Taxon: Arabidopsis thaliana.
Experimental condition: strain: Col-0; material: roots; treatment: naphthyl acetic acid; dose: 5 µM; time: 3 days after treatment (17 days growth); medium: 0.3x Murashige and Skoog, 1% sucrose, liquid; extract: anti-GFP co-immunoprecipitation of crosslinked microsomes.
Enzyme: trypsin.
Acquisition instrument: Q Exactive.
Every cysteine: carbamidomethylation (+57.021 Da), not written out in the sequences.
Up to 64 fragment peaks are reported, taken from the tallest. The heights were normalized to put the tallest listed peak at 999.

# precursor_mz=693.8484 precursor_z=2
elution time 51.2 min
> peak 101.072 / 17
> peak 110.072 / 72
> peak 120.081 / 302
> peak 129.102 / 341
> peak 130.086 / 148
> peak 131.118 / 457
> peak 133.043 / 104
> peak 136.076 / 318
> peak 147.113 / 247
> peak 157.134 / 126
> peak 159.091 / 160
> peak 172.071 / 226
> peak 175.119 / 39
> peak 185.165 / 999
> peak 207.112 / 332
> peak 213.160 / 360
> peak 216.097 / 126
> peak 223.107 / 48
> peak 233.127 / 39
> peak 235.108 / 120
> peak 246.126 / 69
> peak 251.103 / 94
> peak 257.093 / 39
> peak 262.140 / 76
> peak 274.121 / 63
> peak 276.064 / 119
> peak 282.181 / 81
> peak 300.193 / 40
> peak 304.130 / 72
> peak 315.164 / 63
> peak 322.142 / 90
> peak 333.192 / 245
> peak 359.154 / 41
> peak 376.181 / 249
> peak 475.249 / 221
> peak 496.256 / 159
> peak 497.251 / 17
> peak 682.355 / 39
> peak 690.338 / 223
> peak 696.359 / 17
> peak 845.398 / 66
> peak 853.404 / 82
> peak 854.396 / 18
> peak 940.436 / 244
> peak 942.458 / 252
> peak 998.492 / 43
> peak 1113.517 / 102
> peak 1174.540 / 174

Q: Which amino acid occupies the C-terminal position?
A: Lysine, symbol K.

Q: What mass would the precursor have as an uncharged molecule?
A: Applying (m/z − 1.00728) × 2 yields 1385.682 Da.

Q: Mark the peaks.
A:
101.07 Imm-Q
120.08 Imm-F
129.10 y1-18
130.09 y1-17
136.08 Imm-Y
147.11 y1
185.17 a2
207.11 SF-28 internal
213.16 b2
216.10 SQ internal
223.11 SY-28 internal
235.11 SF internal
251.10 SY internal
262.14 y2
282.18 b3-18
300.19 b3
304.13 SFS-18 internal
315.16 SQV internal
322.14 SFS internal
359.15 y3-17
376.18 y3
475.25 y4
690.34 y6
853.40 y7
940.44 y8
1174.54 y10

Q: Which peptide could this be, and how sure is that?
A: LVSFSYSQVNDK, probability 99%

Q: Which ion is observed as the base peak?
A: mz=185.165; ion=a2; description=the first 2 residues (LV), charge 1+, minus CO

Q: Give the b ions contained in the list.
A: b2 and b3.

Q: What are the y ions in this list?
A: y1, y2, y3, y4, y6, y7, y8 and y10.